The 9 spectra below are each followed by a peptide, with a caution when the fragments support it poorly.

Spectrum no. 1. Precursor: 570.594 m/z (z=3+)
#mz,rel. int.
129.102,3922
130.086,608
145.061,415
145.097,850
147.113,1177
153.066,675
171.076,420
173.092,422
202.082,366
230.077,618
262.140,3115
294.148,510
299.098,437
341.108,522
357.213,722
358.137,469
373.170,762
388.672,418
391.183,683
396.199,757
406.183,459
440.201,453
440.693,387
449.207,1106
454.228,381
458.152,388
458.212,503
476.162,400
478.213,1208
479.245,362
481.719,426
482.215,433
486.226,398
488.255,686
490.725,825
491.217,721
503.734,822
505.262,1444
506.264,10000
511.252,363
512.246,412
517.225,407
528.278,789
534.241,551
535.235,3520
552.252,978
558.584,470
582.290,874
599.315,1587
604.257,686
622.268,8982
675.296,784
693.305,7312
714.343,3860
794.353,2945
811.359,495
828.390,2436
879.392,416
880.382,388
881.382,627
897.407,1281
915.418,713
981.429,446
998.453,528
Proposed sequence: KLDNGADNSTASGSEDK with an M+1 precursor
Confidence in the match: confident
Modifications: none; Bond coverage: 13 of 16; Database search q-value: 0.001
Ions assigned: y(1)-H2O 129.10, y(1)-NH3 130.09, int SG 145.06, int TA-CO 145.10, y(1) 147.11, int TA 173.09, int NS 202.08, int DN 230.08, y(2) 262.14, b(3) 357.21, int DNGA 358.14, y(3)-H2O 373.17, y(8)-H2O++ 388.67, y(3) 391.18, b(8)-NH3++ 406.18, b(9)-H2O++ 449.21, b(4)-NH3 454.23, b(9)++ 458.21, y(4) 478.21, b(5)-NH3 511.25, y(5)-H2O 517.23, b(5) 528.28, y(5) 535.24, b(6)-NH3 582.29, b(6) 599.32, y(6)-H2O 604.26, y(6) 622.27, y(7)-H2O 675.30, y(7) 693.31, b(7) 714.34, y(8) 794.35, b(8)-NH3 811.36, b(8) 828.39, y(9) 881.38, b(9)-H2O 897.41, b(9) 915.42, b(10)-H2O 998.45

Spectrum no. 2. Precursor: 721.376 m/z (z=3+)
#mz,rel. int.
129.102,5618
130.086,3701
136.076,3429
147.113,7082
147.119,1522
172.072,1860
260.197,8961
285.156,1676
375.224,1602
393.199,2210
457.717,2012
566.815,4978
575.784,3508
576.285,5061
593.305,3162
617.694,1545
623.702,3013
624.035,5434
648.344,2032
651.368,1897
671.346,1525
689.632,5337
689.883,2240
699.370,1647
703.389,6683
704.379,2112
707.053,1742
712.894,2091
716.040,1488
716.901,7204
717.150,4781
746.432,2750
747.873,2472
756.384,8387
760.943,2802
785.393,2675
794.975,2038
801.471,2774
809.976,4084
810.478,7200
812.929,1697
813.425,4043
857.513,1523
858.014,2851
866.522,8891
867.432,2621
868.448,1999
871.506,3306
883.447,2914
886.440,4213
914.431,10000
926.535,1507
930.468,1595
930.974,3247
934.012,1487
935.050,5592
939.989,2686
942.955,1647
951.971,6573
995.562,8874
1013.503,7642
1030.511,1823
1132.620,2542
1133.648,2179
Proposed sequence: [+43.0058]-AGLLQRALEHYTDLYDIK
Confidence in the match: likely
Ions assigned: y(1)-H2O 129.10, y(1)-NH3 130.09, Y immonium 136.08, y(1) 147.11, b(2) 172.07, y(2) 260.20, b(3) 285.16, y(3) 375.22, b(10)++ 566.82, b(11)++ 648.34, y(5) 651.37, b(13)-NH3++ 747.87, b(13)++ 756.38, b(14)++ 812.93, b(8) 866.52, y(15)-NH3++ 930.97, b(16)++ 951.97, b(9) 995.56, y(8) 1030.51, b(10) 1132.62

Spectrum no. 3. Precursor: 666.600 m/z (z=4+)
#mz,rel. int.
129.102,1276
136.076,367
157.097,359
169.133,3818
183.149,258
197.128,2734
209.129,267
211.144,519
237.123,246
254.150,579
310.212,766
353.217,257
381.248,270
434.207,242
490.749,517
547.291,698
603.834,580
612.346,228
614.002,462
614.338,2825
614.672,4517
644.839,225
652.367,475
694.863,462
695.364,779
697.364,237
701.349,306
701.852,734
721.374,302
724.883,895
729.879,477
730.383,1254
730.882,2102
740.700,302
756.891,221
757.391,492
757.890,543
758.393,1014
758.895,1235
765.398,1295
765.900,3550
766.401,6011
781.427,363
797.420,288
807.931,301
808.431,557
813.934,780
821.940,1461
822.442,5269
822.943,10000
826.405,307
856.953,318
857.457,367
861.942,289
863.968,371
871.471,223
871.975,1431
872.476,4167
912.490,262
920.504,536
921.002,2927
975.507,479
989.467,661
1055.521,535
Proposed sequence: none found

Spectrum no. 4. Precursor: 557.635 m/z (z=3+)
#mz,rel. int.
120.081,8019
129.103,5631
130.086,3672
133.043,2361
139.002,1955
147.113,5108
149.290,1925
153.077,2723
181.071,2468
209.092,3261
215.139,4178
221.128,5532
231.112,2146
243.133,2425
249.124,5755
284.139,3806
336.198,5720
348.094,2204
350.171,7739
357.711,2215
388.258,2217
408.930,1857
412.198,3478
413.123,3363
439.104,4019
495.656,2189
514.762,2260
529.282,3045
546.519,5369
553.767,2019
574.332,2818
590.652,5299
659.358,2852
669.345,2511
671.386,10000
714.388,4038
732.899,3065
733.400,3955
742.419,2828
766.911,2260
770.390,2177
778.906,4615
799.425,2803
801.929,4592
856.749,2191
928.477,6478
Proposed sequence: LEERTLGEAPWQLK with an M+1 precursor
Confidence in the match: confident
Modifications: none; Bond coverage: 9 of 13; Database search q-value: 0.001
Ions assigned: y(1)-H2O 129.10, y(1)-NH3 130.09, y(1) 147.11, a(2) 215.14, b(2) 243.13, y(5)++ 336.20, y(3) 388.26, int PWQ 412.20, y(4) 574.33, y(5) 671.39, y(12)++ 714.39, b(6) 742.42, y(13)-NH3++ 770.39, y(13)++ 778.91, b(7) 799.43, b(8) 928.48

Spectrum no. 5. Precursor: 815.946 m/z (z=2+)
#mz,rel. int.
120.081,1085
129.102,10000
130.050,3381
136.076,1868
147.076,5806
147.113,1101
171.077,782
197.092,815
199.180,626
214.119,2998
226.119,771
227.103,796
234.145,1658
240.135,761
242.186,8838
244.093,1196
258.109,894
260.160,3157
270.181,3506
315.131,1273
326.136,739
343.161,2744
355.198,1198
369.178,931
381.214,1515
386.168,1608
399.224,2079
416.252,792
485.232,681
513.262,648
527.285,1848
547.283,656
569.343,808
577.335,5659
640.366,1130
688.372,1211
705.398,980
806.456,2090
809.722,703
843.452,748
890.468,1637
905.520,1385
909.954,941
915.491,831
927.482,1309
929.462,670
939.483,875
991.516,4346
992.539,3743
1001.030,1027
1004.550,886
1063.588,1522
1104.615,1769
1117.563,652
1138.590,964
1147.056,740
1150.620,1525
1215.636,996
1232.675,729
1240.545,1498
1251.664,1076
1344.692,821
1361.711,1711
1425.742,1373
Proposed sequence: [+57.0215]-VLEQLTGQQPVFSK
Confidence in the match: likely
Ions assigned: F immonium 120.08, a(1) 129.10, y(1) 147.11, int QP 226.12, y(2) 234.15, a(2) 242.19, int EQ 258.11, b(2) 270.18, y(3) 381.21, b(3) 399.22, b(4) 527.29, y(5) 577.34, b(5) 640.37, y(6)-NH3 688.37, y(6) 705.40, y(8) 890.47, y(9) 991.52, y(10) 1104.62, y(11)-NH3 1215.64, y(11) 1232.68, y(12)-NH3 1344.69, y(12) 1361.71

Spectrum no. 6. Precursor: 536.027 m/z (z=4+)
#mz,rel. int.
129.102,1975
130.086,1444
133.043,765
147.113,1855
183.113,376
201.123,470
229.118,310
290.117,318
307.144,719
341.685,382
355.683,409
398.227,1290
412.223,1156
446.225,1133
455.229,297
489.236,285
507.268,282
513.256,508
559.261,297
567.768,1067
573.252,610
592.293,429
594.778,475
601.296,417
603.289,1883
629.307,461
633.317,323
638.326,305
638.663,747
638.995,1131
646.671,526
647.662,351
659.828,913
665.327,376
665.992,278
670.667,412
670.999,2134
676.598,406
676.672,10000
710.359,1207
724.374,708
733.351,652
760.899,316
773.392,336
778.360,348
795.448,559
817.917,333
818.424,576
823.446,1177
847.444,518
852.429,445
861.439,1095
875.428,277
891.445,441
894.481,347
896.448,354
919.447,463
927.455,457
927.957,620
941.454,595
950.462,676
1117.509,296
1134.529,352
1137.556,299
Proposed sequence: LDT[-18.0106]QRGAVLANELRNNSC[+57.0215]K
Confidence in the match: likely
Could also be: LD[-18.0106]TQRGAVLANELRNNSC[+57.0215]K, unlikely
Ions assigned for the leading candidate: y(1)-H2O 129.10, y(1)-NH3 130.09, C(cam) immonium 133.04, y(1) 147.11, a(2) 201.12, b(2) 229.12, y(2)-NH3 290.12, y(2) 307.14, b(8)++ 412.22, y(7)++ 446.23, y(9)-NH3++ 559.26, y(9)++ 567.77, y(10)-NH3++ 594.78, y(10)++ 603.29, y(17)+++ 638.33, y(11)++ 659.83, y(18)+++ 676.67, b(7) 724.37, y(14)++ 773.39, y(6) 778.36, a(8) 795.45, b(8) 823.45, y(7) 891.45, y(9)-NH3 1117.51, y(9) 1134.53

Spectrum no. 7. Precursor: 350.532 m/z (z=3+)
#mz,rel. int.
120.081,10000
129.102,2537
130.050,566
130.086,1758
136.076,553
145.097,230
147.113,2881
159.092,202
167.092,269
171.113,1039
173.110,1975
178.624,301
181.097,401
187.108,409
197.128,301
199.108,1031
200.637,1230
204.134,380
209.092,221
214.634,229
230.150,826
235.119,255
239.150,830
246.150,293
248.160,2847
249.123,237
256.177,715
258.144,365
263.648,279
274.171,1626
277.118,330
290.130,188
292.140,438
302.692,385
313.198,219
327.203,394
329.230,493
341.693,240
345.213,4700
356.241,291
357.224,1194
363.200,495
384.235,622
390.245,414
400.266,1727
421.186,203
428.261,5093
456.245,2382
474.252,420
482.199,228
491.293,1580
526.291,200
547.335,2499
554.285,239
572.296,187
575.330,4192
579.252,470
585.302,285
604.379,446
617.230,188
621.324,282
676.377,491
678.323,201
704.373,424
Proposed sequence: VRTAFEPTK with an M+1 precursor
Confidence in the match: confident
Modifications: none; Bond coverage: 7 of 8; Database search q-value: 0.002
Ions assigned: b(2)-NH3++ 120.08, y(1)-H2O 129.10, y(1)-NH3 130.09, y(1) 147.11, int PT-CO 171.11, y(3)++ 173.11, int PT-H2O 181.10, int PT 199.11, b(4)++ 214.63, y(2)-H2O 230.15, b(2)-NH3 239.15, y(2) 248.16, int FE-CO 249.12, b(2) 256.18, int FE 277.12, y(3)-H2O 327.20, a(3) 329.23, y(3) 345.21, b(3) 357.22, a(4) 400.27, b(4) 428.26, y(4)-H2O 456.25, y(4) 474.25, a(5) 547.34, b(5) 575.33, y(5) 621.32, a(6) 676.38, b(6) 704.37

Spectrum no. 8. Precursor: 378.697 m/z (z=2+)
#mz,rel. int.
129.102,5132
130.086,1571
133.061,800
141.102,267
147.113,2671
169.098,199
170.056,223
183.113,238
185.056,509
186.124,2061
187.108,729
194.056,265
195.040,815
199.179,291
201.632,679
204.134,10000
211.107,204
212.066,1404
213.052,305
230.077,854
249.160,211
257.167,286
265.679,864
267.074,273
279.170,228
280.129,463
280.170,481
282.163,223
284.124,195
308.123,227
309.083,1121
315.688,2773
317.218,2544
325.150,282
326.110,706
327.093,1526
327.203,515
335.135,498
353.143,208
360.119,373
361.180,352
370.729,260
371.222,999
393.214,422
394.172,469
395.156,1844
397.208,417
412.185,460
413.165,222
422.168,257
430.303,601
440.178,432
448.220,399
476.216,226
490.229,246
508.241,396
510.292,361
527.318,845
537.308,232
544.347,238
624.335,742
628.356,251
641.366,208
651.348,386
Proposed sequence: DNN[-17.0265]LLGK
Confidence in the match: likely
Ions assigned: y(1)-H2O 129.10, y(1)-NH3 130.09, y(1) 147.11, int N[-17.0265]L-CO 183.11, y(2)-H2O 186.12, y(2)-NH3 187.11, y(2) 204.13, int N[-17.0265]L 211.11, b(2)-H2O 212.07, b(2)-NH3 213.05, b(2) 230.08, b(3)-H2O 309.08, y(3) 317.22, int NN[-17.0265]L 325.15, b(3) 327.09, a(4) 412.19, b(4)-H2O 422.17, y(4) 430.30, b(4) 440.18, y(5)-NH3 510.29, y(5) 527.32, y(6)-NH3 624.34, y(6) 641.37

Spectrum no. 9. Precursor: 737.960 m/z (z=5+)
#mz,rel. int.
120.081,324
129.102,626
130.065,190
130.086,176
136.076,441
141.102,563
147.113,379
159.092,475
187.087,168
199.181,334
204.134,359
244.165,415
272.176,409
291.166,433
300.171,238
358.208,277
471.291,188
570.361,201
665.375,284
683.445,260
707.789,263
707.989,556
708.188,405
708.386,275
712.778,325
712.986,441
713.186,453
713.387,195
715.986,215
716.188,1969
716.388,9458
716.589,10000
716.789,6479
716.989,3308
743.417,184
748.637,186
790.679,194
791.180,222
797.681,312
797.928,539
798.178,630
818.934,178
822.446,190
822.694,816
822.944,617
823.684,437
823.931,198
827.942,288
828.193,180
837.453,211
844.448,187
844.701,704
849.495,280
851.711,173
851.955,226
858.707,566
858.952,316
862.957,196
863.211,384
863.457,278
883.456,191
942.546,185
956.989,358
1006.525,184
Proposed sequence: LWN[+0.9840]WERNWAC[+57.0215]QQVFEGHTHYVMQIVINPK with an M+1 precursor
Confidence in the match: unlikely
Could also be: LWNWERN[+0.9840]WAC[+57.0215]QQVFEGHTHYVMQIVINPK with an M+1 precursor, unlikely; LWNWERNWAC[+57.0215]QQVFEGHTHYVMQIVINPK with an M+2 precursor, unlikely; LWNWERNWAC[+57.0215]Q[+0.9840]QVFEGHTHYVMQIVINPK with an M+1 precursor, unlikely
Ions assigned for the leading candidate: F immonium 120.08, y(1)-H2O 129.10, y(1)-NH3 130.09, Y immonium 136.08, y(1) 147.11, W immonium 159.09, y(2) 244.17, a(2) 272.18, b(2) 300.17, y(3) 358.21, y(4) 471.29, y(5) 570.36, y(6) 683.45, y(12)-NH3++ 713.39, y(14)++ 818.93, y(15)++ 883.46, y(8) 942.55, y(16)++ 956.99, y(17)++ 1006.53

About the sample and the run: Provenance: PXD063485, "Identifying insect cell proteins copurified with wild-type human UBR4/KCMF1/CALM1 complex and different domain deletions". Biological source: Trichoplusia ni. Recorded for this sample: strain: High Five cells; material: purified recombinant human UBR4/KCMF1/CALM1 complex with copurified insect proteins; extract: HisTrap affinity and size-exclusion purification. Protease: trypsin. Fragmentation: HCD; instrument: Orbitrap Exploris 480.